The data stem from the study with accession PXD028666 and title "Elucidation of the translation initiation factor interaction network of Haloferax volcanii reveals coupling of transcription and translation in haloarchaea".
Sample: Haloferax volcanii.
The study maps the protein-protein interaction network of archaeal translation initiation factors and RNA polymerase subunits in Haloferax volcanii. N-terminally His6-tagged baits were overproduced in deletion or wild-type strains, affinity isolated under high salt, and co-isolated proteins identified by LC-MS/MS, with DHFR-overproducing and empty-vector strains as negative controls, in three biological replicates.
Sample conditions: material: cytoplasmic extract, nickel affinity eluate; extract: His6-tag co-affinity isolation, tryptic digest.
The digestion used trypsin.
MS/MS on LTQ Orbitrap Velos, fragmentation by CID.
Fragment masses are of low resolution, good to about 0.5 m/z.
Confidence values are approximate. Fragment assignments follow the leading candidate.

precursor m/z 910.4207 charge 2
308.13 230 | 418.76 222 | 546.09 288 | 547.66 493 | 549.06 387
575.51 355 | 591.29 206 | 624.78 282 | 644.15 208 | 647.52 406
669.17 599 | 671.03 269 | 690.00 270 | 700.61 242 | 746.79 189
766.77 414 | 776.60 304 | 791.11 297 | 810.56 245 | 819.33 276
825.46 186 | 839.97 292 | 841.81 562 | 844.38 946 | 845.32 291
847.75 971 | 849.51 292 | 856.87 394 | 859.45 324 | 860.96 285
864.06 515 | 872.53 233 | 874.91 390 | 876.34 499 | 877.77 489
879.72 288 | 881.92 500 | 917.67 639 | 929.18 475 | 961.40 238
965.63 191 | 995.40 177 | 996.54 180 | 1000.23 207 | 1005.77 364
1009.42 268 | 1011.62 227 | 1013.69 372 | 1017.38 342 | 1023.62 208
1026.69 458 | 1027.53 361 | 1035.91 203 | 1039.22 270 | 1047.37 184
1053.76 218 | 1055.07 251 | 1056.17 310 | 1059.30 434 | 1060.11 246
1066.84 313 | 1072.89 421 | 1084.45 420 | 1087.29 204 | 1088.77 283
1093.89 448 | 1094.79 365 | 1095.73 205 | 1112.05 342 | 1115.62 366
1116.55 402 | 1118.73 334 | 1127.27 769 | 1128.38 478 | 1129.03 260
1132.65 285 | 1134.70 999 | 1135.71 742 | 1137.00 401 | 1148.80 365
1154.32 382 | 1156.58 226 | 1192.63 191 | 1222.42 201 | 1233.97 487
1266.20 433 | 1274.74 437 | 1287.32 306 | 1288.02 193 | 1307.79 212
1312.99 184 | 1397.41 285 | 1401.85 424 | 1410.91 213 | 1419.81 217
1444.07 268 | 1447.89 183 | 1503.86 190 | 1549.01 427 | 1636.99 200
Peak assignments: 647.52 (y(5)), 776.60 (y(6)), 1005.77 (y(8)), 1134.70 (y(9)), 1233.97 (y(10)), 1401.85 (b(13)), 1549.01 (b(14)), 1156.58 (b(11)-NH3), 1135.71 (y(9) 13C)
Peptide: DADGDLVETQEDLFPR [strong, 90%]
Modifications: none | Chemical formula: C77H118N20O31 | Theoretical neutral mass: 1818.8272 Da | Matched intensity: 13% | Bond coverage: 7 of 15 | Observed mass: 1818.827 Da